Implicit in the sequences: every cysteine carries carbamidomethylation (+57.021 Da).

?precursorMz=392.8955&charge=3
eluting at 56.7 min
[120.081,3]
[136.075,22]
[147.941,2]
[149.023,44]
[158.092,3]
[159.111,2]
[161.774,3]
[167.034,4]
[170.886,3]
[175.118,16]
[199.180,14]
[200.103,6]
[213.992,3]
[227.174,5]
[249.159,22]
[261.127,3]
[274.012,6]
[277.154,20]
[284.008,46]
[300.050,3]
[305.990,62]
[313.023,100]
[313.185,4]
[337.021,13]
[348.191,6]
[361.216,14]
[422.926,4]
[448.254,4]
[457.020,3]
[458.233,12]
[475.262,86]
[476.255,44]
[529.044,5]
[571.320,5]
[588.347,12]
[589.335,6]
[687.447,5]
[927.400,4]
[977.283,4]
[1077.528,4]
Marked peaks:
- y4+, 475.262
- b4+, 476.255
- a2+, 249.159
- imm Y, 136.075
- b2+, 277.154
- y1+, 175.118
- y3+, 361.216
- int(LL-CO), 199.180
- y5+, 588.347
- b4-H2O+, 458.233
- b5+, 589.335
- b3+, 348.191
- int(AQ), 200.103
- int(LL), 227.174
- b5-H2O+, 571.320
- int(LAQ), 313.185
- a4+, 448.254
- y1-NH3+, 158.092
Interpretation: YLAQLLNSVR
Confidence: 99%
Competing matches: none
Calculated monoisotopic mass: 1175.6663 Da | Protein: Kelch-like protein 28 (KLHL28, Q9NXS3) | Protein's organism: Homo sapiens | Measured neutral mass: 1175.665 Da | Order not fixed by the main ion series: Y1-L2, S8-V9

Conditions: The sample was sourced from Homo sapiens. Digestion was done with trypsin. Peptides were fragmented with HCD.